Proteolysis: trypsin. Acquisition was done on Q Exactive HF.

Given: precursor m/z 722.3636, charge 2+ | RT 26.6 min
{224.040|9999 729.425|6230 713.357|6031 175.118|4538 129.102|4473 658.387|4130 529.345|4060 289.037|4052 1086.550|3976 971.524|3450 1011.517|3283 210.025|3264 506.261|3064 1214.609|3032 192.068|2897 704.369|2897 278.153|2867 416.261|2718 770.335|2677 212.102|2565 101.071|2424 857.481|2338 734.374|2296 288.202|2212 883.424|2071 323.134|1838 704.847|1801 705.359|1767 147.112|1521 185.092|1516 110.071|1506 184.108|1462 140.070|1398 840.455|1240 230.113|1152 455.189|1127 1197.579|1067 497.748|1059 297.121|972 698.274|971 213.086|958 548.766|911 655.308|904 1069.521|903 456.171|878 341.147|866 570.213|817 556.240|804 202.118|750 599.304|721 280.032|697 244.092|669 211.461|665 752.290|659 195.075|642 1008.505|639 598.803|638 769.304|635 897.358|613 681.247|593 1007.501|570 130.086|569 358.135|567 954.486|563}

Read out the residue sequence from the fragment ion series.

Precursor (2+) at m/z 722.3636: neutral mass 1442.713 Da.

For the y series, read from the C-terminus and start from water plus a proton (19.018):
y1 175.118: +156.100 = R
y2 288.202: +113.084 = L/I
y3 416.261: +128.059 = Q
y4 529.345: +113.084 = L/I
y5 658.387: +129.042 = E
y6 729.425: +71.038 = A
y7 857.481: +128.056 = Q
y8 971.524: +114.043 = N
y9 1086.550: +115.026 = D
y10 1214.609: +128.059 = Q
End of the y ladder to MH+: 229.11 = a mass that would fit Q + T

Result: <229.11>QDNQAELQLR, incomplete where a mass is shown. L is written for L/I.

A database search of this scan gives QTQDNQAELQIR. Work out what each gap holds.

QT accounts for the 229.11 gap (calc. 229.106).
Its calculated mass is 1442.711 Da, and the precursor gives 1442.713.

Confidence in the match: 0.99
Peak identities: 175.118 [y1]; 288.202 [y2]; 416.261 [y3]; 529.345 [y4]; 658.387 [y5]; 729.425 [y6]; 857.481 [y7]; 971.524 [y8]; 1086.550 [y9]; 1214.609 [y10]; 230.113 [b2]; 840.455 [y7-NH3]; 1069.521 [y9-NH3]; 1197.579 [y10-NH3]; 598.803 [y10-H2O^2]; 212.102 [b2-H2O]; 213.086 [b2-NH3]; 341.147 [b3-NH3]; 455.189 [b4-H2O]; 456.171 [b4-NH3]; 570.213 [b5-NH3]; 698.274 [b6-NH3]; 769.304 [b7-NH3]; 101.071 [a1]; 202.118 [a2]; 713.357 [prec-H2O^2]; 244.092 [QD internal]; 358.135 [QDN internal]; 599.304 [y10-H2O^2+i]